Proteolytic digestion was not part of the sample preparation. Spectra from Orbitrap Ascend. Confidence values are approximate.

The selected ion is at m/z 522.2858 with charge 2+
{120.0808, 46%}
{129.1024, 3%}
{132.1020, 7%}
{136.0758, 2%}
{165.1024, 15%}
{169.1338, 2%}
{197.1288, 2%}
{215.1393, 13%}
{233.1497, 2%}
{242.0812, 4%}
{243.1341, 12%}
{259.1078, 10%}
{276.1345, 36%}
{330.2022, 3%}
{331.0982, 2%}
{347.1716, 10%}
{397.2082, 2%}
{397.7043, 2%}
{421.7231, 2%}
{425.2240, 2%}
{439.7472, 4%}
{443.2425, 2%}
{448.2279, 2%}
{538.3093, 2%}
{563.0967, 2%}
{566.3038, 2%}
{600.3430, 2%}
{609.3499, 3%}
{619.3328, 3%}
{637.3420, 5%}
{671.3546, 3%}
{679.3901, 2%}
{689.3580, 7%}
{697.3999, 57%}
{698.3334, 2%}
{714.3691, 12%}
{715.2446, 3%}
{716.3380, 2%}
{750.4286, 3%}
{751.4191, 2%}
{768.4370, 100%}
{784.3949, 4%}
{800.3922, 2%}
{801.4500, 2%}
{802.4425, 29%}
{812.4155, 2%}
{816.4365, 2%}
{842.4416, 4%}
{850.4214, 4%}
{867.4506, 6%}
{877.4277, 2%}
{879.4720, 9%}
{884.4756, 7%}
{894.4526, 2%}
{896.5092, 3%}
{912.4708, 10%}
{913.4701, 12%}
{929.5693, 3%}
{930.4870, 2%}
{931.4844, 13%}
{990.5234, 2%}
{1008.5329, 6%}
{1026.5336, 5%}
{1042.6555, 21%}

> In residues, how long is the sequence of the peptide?
Residues: 9.

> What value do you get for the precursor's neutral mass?
Result 1042.557 Da; calc: (m/z − 1.00728) × 2.

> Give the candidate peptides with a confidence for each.
- FQAPRNPTL (prob. 0.99)

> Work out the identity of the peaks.
- 120.0808: imm(F)
- 132.1020: y1
- 215.1393: y2-H2O
- 233.1497: y2
- 259.1078: b2-NH3
- 276.1345: b2
- 330.2022: y3
- 347.1716: b3
- 397.2082: b7-H2O 2+
- 397.7043: b7-NH3 2+
- 439.7472: y8-H2O 2+
- 448.2279: b8-NH3 2+
- 566.3038: PRNPT internal
- 600.3430: y5
- 679.3901: y6-H2O
- 697.3999: y6
- 714.3691: b6
- 750.4286: y7-H2O
- 768.4370: y7
- 879.4720: y8-NH3
- 884.4756: a8
- 894.4526: b8-H2O
- 912.4708: b8